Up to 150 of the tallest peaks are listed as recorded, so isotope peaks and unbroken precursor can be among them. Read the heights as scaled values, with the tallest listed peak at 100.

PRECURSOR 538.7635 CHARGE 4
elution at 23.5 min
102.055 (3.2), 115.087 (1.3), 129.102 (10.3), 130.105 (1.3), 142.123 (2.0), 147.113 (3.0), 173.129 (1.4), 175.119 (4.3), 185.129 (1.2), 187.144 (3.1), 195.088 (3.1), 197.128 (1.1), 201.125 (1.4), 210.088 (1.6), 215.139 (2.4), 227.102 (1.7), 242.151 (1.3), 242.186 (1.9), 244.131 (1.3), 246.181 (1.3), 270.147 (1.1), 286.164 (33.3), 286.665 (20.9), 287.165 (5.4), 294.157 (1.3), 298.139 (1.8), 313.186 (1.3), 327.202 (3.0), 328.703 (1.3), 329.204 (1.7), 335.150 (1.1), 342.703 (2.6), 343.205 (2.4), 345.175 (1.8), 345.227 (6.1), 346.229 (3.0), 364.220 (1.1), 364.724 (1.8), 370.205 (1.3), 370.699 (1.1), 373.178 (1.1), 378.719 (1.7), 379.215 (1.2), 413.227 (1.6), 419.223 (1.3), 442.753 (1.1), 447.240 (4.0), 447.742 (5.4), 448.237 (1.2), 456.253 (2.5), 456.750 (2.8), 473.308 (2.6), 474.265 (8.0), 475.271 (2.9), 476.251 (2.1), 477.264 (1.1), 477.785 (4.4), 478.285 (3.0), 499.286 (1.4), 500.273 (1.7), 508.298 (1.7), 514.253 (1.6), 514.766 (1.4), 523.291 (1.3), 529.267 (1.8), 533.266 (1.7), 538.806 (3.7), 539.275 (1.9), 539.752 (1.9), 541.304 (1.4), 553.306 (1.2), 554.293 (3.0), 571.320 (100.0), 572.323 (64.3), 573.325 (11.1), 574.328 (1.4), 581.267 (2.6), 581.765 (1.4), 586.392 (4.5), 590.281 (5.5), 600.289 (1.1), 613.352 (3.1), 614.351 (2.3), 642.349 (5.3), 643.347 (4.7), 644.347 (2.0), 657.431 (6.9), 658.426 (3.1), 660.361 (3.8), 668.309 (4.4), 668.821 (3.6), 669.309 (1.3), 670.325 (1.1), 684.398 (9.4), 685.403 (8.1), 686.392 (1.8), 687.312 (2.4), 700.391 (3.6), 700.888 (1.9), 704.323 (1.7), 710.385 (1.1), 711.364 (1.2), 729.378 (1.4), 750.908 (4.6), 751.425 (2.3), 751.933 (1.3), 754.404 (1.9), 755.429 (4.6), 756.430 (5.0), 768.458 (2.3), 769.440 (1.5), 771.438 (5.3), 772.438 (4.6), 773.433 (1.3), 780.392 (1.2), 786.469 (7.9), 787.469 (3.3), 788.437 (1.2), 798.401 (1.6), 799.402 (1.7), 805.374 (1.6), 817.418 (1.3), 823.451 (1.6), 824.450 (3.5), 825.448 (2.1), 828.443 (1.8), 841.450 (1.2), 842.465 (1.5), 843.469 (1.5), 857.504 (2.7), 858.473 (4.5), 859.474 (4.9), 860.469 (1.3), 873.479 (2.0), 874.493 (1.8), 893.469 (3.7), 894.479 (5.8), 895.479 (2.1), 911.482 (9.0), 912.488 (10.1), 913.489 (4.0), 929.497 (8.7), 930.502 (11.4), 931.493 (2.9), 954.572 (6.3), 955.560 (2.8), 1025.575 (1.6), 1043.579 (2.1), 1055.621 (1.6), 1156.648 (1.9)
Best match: GHVNYPHWSTVGLNGGGGGTGK
Chance of being right: 0.90
Modifications: none
Formula: C94H138N30O29
Calculated monoisotopic mass: 2151.0246 Da
Precursor mass error: +0.1 ppm
Bonds covered: 11 of 21
Species: Akkermansia muciniphila
Measured neutral mass: 2151.025 Da
Stretches of unproven order: G1-H2, N4-P6, W8-G12, G18-G21
What each peak is:
y(1)-H2O: 129.102
y(1)-H2O M+1: 130.105
y(1): 147.113
b(2): 195.088
b(3): 294.157
y(4)-NH3: 345.175
y(5): 419.223
y(6): 476.251
y(13)-NH3²⁺: 529.267
y(7): 533.266
b(10)-H2O²⁺: 581.267
b(10)-H2O²⁺ M+1: 581.765
y(8): 590.281
b(6): 668.309
b(6) M+1: 669.309
y(9)-NH3: 687.312
y(9): 704.323
y(10)-H2O: 799.402
b(7): 805.374
y(10): 817.418
Apparently also in the isolation window: IKEEIAASSLPEAVR [z=3] - y(1) 175.119, b(2) 242.186, y(3) 345.227, y(4) 474.265, b(4) 500.273, y(5) 571.320, b(5) 613.352, b(6) 684.398, b(7) 755.429, y(7) 771.438, b(8) 842.465, y(8) 858.473, b(9) 929.497

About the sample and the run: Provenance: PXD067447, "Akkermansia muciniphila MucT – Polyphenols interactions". The origin of the sample is Akkermansia muciniphila ATCC BAA-835. Digestion of the proteins employed trypsin. Which instrument and fragmentation? Orbitrap Exploris 480 and HCD.